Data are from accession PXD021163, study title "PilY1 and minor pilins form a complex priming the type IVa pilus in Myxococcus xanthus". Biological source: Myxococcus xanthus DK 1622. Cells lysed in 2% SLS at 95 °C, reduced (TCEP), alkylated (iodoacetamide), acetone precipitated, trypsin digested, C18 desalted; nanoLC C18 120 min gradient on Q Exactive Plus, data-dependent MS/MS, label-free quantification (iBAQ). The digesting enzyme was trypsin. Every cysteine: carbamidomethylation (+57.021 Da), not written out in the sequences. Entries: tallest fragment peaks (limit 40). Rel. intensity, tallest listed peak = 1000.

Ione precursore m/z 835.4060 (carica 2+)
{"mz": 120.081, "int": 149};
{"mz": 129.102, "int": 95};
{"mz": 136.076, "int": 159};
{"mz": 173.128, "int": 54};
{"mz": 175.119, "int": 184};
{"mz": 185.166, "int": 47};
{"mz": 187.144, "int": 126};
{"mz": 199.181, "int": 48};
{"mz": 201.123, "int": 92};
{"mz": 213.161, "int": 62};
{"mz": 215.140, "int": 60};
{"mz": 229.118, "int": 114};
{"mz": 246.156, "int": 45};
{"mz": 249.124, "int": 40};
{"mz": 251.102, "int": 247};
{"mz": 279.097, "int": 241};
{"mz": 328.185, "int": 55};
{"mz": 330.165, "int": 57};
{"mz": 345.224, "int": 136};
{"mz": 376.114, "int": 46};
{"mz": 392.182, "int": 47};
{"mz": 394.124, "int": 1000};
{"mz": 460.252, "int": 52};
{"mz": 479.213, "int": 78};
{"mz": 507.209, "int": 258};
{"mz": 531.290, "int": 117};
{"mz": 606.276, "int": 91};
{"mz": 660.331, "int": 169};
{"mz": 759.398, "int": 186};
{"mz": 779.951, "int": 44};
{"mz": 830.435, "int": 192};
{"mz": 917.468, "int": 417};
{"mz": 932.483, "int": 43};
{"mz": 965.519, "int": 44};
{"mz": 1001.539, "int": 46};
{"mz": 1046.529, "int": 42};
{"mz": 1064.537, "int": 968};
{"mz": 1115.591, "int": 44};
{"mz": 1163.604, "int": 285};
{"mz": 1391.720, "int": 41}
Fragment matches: {"120.08": "immonium F", "136.08": "immonium Y", "175.12": "y1", "185.17": "int LV-CO", "201.12": "int DL-CO", "213.16": "int LV", "229.12": "int DL", "246.16": "y2", "251.10": "a2", "279.10": "b2", "328.19": "int DLV", "345.22": "y3", "376.11": "b3-H2O", "392.18": "int YDL", "394.12": "b3", "460.25": "y4", "479.21": "a4", "507.21": "b4", "531.29": "y5", "606.28": "b5", "660.33": "y6", "759.40": "y7", "830.44": "y8", "917.47": "y9", "1046.53": "y10-H2O", "1064.54": "y10", "1163.60": "y11", "1391.72": "y13"}
Possible sequences: {"DYDLVFSAVEADVAR": "almost certain, 99%"}
Formula: C74H112N18O26; Calculated monoisotopic mass: 1668.7995 Da; Mass error: -1.2 ppm; Intensity explained: 89%; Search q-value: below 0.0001; Observed mass: 1668.797 Da